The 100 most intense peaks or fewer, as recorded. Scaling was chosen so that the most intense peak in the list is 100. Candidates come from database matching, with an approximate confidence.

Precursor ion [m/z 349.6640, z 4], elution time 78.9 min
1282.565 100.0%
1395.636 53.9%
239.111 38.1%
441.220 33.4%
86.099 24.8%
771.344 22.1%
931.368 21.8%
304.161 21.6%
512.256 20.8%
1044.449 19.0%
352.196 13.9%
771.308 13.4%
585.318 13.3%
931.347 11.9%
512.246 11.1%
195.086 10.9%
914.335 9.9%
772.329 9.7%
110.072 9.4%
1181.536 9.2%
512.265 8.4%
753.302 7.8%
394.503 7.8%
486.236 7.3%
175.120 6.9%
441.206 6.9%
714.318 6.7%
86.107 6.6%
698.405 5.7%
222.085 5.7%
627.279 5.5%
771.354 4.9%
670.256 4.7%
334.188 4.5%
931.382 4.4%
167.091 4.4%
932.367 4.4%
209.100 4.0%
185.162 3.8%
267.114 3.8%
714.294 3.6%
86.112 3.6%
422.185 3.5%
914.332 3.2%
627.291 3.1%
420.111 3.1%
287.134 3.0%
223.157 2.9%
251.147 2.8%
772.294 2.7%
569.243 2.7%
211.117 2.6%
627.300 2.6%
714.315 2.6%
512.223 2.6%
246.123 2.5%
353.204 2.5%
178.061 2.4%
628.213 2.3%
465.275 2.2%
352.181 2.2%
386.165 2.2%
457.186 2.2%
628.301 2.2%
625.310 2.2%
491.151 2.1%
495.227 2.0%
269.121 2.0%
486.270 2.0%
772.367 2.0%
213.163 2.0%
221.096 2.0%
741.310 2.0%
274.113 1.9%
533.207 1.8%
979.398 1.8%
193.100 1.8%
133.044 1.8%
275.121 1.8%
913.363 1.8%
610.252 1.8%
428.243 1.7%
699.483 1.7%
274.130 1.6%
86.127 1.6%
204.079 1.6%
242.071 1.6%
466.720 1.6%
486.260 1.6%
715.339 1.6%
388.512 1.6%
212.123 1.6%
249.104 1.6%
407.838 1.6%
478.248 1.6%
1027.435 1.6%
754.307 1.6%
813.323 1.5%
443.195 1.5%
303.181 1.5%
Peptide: ITHIC[Carbamidomethyl]GSDAHER [99%]
PTMs: carbamidomethylation on C5
Calculated mass: 1394.6361 Da
Precursor error: -6.6 ppm
Bonds covered: 11 of 11
Measured neutral mass: 1394.627 Da
Residues the ladder does not order: none
Marked peaks:
- imm L/I, 86.099
- imm H, 110.072
- imm C(cam), 133.044
- y1, 175.120
- int TH-CO, 211.117
- int TH, 239.111
- y2-NH3, 287.134
- y2, 304.161
- b3-H2O, 334.188
- b3, 352.196
- y10 3+, 394.503
- y3, 441.220
- y8-H2O 2+, 457.186
- b4, 465.275
- y4-NH3, 495.227
- y4, 512.256
- y5-NH3, 610.252
- b5, 625.310
- y5, 627.279
- y6, 714.318
- y7, 771.344
- y8-H2O, 913.363
- y8-NH3, 914.335
- y8, 931.368
- y8 iso1, 932.367
- y9-NH3, 1027.435
- y9, 1044.449
- y11, 1282.565
- precursor, 1395.636

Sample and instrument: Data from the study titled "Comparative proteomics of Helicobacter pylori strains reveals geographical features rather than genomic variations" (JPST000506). The sample: organism: Helicobacter pylori. Proteins were digested with trypsin.